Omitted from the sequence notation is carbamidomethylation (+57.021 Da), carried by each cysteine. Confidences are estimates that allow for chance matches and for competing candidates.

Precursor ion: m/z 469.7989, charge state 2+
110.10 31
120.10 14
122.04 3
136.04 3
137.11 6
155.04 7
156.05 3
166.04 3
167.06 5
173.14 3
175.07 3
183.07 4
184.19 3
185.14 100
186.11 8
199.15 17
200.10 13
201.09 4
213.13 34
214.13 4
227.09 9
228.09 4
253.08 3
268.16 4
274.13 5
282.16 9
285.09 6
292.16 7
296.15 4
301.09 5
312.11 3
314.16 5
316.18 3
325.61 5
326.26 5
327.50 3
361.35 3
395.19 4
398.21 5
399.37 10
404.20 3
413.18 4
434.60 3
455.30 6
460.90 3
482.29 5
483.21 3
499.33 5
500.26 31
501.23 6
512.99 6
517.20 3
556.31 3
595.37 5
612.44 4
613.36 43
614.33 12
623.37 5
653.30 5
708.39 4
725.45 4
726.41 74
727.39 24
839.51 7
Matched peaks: 413.18 -> y3; 500.26 -> y4; 613.36 -> y5; 726.41 -> y6; 839.51 -> y7; 213.13 -> b2; 326.26 -> b3; 167.06 -> y1-H2O; 282.16 -> y2-H2O; 395.19 -> y3-H2O; 482.29 -> y4-H2O; 595.37 -> y5-H2O; 708.39 -> y6-H2O; 185.14 -> y1 or a2; 501.23 -> y4 isotope; 614.33 -> y5 isotope; 727.39 -> y6 isotope
Proposed peptide: VIILSLDR[+10.0083]
Conf.: almost certain, 99%
Competing matches: none
Elemental formula: C36[13C]6H77N7[15N]4O12
Calculated monoisotopic mass: 937.5836 Da
Error: -0.4 ppm
From protein: Eukaryotic translation initiation factor 4 gamma 2 (EIF4G2, P78344)
Protein positions: 585-592
Taxon: Homo sapiens
Residues the ladder does not order: L6-R8

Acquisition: Taxon: Homo sapiens. Source instrument: Orbitrap Fusion. The fragment scans are low resolution (about ±0.5 m/z).